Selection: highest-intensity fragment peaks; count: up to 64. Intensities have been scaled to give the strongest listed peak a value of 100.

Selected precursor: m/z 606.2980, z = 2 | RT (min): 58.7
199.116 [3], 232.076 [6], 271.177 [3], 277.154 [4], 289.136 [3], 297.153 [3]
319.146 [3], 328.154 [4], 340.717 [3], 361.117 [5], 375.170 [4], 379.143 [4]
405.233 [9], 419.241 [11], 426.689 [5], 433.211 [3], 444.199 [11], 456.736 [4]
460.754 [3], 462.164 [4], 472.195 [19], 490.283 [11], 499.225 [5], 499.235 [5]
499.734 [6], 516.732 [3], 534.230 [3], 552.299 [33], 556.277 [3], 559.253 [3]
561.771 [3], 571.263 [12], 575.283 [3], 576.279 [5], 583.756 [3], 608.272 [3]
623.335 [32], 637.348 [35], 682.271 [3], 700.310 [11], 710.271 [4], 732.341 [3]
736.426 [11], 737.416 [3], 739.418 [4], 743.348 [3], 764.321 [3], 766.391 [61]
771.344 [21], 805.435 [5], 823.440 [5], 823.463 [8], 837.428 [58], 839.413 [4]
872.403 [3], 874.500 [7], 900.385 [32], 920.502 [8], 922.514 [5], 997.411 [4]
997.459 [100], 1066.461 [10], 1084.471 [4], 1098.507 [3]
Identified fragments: 419.241 is y3+ +MLR; 490.283 is y4+ +A; 637.348 is y5+ +F; 766.391 is y6+ +E; 837.428 is y7+ +A; 997.459 is y8+ +C[+57.0215]; 499.235 is y8++; 375.170 is b3+ +TIC[+57.0215]; 271.177 is y2-NH3+; 232.076 is int. C[+57.0215]A; 361.117 is int. C[+57.0215]AE
Putative IDs:
#1 TIC[+57.0215]AEFAMLR: 99%
Molecular formula: C52H86N14O15S2
Calculated monoisotopic mass: 1210.5839 Da
Error: -2.0 ppm
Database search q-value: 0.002
Measured neutral mass: 1210.581 Da

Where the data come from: The sample was prepared from Adineta vaga. The sample: material: whole animal soluble protein extract. Proteins were subjected to digestion with trypsin. Instrument | timsTOF Pro.